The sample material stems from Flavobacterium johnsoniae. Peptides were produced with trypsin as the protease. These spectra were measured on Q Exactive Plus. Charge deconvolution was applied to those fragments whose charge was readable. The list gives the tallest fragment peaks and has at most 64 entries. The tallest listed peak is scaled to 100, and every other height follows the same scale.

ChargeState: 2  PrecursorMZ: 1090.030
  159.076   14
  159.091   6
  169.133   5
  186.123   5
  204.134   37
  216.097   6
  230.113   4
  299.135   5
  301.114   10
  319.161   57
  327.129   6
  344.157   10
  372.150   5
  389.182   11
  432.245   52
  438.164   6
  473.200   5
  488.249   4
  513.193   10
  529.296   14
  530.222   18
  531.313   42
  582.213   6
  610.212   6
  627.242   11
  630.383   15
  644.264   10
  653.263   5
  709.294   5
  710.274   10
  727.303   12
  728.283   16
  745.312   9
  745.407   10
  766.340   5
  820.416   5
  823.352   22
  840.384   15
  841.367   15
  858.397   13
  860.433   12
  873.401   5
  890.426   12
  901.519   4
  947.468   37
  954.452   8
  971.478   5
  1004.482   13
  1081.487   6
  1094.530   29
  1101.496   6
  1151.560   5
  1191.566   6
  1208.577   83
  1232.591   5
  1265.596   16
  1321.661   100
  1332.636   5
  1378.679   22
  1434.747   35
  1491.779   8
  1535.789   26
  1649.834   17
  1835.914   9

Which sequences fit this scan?
TGANE[Carbamidomethyl]NTIINFSDDVVIDGK, strong, 90%

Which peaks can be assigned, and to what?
{"204.134": "y2", "319.161": "y3", "432.245": "y4", "531.313": "y5", "630.383": "y6", "745.407": "y7", "860.433": "y8", "947.468": "y9", "1094.530": "y10", "1208.577": "y11", "1321.661": "y12", "1434.747": "y13", "1535.789": "y14", "1649.834": "y15", "1835.914": "y16", "159.076": "b2", "230.113": "b3", "344.157": "b4", "530.222": "b5", "644.264": "b6", "745.312": "b7", "858.397": "b8", "971.478": "b9", "1232.591": "b11", "186.123": "y2-H2O", "327.129": "b4-NH3", "513.193": "b5-NH3", "627.242": "b6-NH3", "727.303": "b7-H2O", "728.283": "b7-NH3", "840.384": "b8-H2O", "841.367": "b8-NH3", "954.452": "b9-NH3", "216.097": "internal-NT", "301.114": "internal-NE[Carbamidomethyl]", "372.150": "internal-ANE[Carbamidomethyl]"}

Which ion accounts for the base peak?
Assignment for m/z 1321.661: y12, i.e. the last 12 residues (INFSDDVVIDGK), charge 1+.